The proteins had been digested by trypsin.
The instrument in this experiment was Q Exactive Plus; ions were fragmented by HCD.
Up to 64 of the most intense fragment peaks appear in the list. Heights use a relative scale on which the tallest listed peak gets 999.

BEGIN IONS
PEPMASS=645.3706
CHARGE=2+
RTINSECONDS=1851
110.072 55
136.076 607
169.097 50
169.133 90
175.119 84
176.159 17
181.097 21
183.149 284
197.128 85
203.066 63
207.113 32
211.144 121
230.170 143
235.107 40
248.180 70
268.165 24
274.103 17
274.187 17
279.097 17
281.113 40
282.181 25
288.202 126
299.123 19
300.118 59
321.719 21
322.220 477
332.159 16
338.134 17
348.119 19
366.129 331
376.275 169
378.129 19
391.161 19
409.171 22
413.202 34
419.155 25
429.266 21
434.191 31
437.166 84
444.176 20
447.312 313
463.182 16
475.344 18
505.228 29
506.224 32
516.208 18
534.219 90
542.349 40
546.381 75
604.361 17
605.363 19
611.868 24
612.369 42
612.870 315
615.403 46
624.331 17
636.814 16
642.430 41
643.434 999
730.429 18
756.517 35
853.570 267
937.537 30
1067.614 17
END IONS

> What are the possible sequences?
1. SDYAPIPVAK(+229.16) [very high, 99%]

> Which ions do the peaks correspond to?
136.08: Y immonium, 169.10: internal AP, 169.13: internal PV-CO, 183.15: internal PI-CO, 197.13: internal PV, 203.07: b2, 207.11: internal YA-CO, 211.14: internal PI, 230.17: tag ion, 235.11: internal YA, 268.17: internal PVA, 279.10: internal DY, 282.18: internal API, 332.16: internal YAP, 338.13: a3, 348.12: b3-H2O, 366.13: b3, 376.28: y1, 409.17: a4, 419.16: b4-H2O, 437.17: b4, 447.31: y2, 506.22: a5, 516.21: b5-H2O, 534.22: b5, 546.38: y3, 643.43: y4, 756.52: y5, 853.57: y6

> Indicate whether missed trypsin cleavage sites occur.
No missed cleavages.

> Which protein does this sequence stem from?
Choloylglycine hydrolase/NAAA C-terminal domain-containing protein (DQK91_19730, A0A6P1ZCF4), residues 358 to 367; the same sequence is also encoded elsewhere (other genes: 1).

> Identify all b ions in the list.
b2, b3, b4 and b5.